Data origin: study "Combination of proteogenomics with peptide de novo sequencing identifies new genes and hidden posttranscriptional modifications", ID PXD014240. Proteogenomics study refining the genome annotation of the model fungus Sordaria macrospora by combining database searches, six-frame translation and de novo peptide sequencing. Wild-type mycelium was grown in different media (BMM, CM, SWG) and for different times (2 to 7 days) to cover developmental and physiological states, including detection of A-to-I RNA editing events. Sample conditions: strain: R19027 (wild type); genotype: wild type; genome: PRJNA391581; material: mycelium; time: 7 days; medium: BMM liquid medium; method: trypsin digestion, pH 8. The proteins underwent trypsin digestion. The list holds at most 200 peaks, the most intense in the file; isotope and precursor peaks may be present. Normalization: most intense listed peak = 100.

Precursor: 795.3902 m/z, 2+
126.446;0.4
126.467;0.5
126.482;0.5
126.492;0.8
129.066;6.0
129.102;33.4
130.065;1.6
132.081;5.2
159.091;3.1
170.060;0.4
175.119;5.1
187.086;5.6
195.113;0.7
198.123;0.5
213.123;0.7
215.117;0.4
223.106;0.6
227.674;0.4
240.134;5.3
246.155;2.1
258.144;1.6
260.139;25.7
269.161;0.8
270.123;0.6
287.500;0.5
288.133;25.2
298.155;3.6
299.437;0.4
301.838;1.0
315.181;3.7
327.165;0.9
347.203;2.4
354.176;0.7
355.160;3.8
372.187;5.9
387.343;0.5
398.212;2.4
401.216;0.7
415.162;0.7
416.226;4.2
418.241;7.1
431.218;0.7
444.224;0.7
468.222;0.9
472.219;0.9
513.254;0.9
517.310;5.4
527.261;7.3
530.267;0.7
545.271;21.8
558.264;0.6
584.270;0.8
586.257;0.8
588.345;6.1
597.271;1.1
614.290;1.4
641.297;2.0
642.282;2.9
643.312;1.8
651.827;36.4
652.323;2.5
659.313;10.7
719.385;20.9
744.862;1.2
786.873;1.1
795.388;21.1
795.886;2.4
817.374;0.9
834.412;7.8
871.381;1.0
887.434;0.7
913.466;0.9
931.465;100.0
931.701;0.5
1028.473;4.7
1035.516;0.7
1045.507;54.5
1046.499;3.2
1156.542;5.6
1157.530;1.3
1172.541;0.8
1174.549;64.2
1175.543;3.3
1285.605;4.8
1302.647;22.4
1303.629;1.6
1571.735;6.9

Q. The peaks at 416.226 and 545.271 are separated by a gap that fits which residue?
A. The step is 129.045; glutamate (E) has residue mass 129.043 and matches it.

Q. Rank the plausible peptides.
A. TWKENPDMAVATAR
Probability: 0.99

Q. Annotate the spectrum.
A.
175.119  y1
246.155  y2
347.203  y3
418.241  y4
517.310  y5
588.345  y6
719.385  y7
834.412  y8
931.465  y9
1045.507  y10
1174.549  y11
1302.647  y12
651.827  y12^2
744.862  y13^2
288.133  b2
416.226  b3
545.271  b4
659.313  b5
1172.541  b10
401.216  y4-NH3
1028.473  y10-NH3
1156.542  y11-H2O
1157.530  y11-NH3
643.312  y12-NH3^2
270.123  b2-H2O
527.261  b4-H2O
641.297  b5-H2O
642.282  b5-NH3
260.139  a2
786.873  precursor-NH3^2
795.388  precursor^2
240.134  KE-H2O internal
258.144  KE internal
315.181  WK internal
354.176  KEN-H2O internal
372.187  KEN internal
415.162  PDMA internal
444.224  WKE internal
558.264  WKEN internal
159.091  imm. W
652.323  y12^2 13C
795.886  precursor^2 13C
1175.543  y11 13C

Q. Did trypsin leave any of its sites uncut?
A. Missed cleavage count: 1; located after K3.

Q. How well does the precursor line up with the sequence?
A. Theoretical m/z = 795.3907, thus error = -0.6 ppm.

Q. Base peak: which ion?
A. You are looking at y9 at m/z 931.465, which corresponds to the last 9 residues (PDMAVATAR), charge 1+.

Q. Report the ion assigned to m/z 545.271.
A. Identity of m/z 545.271: b4 - the first 4 residues (TWKE), charge 1+.